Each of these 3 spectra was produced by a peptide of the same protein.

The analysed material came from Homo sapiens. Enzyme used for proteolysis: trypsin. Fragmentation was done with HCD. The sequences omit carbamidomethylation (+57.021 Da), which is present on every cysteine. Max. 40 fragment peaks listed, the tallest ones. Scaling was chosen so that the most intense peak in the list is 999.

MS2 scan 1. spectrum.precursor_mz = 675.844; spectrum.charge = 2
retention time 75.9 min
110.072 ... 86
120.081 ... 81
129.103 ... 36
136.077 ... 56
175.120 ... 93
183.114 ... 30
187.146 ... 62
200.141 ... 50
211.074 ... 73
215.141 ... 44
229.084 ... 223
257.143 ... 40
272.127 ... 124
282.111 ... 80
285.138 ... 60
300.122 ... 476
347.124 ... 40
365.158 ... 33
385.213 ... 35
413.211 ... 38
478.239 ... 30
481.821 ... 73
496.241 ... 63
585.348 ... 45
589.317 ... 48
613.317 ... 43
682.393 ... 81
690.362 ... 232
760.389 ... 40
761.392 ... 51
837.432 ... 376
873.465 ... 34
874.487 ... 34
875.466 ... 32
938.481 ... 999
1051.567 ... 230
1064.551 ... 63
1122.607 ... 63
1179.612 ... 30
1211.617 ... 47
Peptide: (ac)-EGAITFTWVER
P(correct): 0.99
Explained peaks:
immonium F	120.081
y1	175.120
int(IT-CO)	187.146
b2-H2O	211.074
int(IT)	215.141
b2	229.084
a3	272.127
b3-H2O	282.111
b3	300.122
a4	385.213
b4	413.211
b5-H2O	496.241
y4	589.317
y5	690.362
y6	837.432
y7	938.481
y8	1051.567
y9	1122.607

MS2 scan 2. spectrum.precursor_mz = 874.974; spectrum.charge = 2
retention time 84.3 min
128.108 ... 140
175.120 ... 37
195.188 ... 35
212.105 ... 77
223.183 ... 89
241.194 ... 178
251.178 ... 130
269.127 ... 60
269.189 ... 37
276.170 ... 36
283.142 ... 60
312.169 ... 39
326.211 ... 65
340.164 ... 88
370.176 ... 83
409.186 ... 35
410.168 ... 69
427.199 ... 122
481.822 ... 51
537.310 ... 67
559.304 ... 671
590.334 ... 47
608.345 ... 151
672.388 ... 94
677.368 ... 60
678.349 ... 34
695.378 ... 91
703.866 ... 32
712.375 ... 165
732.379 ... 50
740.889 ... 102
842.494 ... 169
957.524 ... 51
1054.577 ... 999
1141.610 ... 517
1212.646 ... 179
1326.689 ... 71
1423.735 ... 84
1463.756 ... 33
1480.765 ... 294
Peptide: (ac)-LLGPNASPDGLIPWTR
P(correct): 0.99
Explained peaks:
a1	128.108
y1	175.120
int(PN)	212.105
a2	241.194
b2-H2O	251.178
int(GPN)	269.127
b2	269.189
y2	276.170
int(PNA)	283.142
b3	326.211
int(GPNA)	340.164
int(PNAS)	370.176
b5	537.310
y4	559.304
b6-H2O	590.334
b6	608.345
y5	672.388
b7-H2O	677.368
b7-NH3	678.349
b7	695.378
y13-NH3++	703.866
y13++	712.375
y14-NH3++	732.379
y14++	740.889
y7	842.494
y8	957.524
y9	1054.577
y10	1141.610
y11	1212.646
y12	1326.689
y13	1423.735
y14	1480.765

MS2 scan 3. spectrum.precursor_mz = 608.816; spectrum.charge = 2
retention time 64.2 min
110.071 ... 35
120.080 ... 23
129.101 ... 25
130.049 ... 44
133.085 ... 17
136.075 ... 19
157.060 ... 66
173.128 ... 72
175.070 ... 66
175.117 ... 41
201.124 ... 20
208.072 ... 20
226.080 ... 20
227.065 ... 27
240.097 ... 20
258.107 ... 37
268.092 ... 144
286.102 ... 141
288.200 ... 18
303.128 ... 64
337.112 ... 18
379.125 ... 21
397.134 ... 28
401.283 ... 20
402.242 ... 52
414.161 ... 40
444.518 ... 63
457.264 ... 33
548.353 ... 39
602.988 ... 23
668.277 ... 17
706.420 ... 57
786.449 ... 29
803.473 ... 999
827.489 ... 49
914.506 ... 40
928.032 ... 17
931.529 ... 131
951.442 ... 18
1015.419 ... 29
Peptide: (ac)-DQQPGTFLLR
P(correct): 0.99
Explained peaks:
immonium F	120.080
a1	130.049
y1	175.117
a2	258.107
b2-H2O	268.092
b2	286.102
y2	288.200
b3-NH3	397.134
y3	401.283
y7++	402.242
b3	414.161
y8-H2O++	457.264
y4	548.353
y6	706.420
y7-NH3	786.449
y7	803.473
y8-NH3	914.506
y8	931.529

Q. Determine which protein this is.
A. Signal transducer and activator of transcription 1-alpha/beta (STAT1, P42224).

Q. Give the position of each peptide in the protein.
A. LLGPNASPDGLIPWTR (526-541), DQQPGTFLLR (593-602), EGAITFTWVER (609-619).

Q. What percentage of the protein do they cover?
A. Together they cover 37 out of 750 residues (5%).